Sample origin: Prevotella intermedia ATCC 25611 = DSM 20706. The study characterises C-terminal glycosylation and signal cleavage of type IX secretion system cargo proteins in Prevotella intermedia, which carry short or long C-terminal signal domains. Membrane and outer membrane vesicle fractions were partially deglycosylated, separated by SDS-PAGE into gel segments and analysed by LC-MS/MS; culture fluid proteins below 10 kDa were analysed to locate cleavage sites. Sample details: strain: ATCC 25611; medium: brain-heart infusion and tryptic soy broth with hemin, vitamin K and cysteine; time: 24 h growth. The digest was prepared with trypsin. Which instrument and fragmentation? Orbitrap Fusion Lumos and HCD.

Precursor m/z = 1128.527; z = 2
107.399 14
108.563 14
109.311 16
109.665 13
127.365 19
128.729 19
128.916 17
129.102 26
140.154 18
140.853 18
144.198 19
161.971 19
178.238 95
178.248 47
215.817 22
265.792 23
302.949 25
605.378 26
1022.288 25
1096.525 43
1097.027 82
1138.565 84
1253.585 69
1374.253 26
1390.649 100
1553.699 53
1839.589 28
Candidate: VTM[Oxidation]QNLYHDGGFSNIGMSLR
Certainty: 60%
Neutral mass: 2255.039 Da
Assignments: 1096.525 = parent-CH4SO++, 1097.027 = parent-CH4SO++ 13C, 1138.565 = y11, 1253.585 = y12, 1390.649 = y13, 1553.699 = y14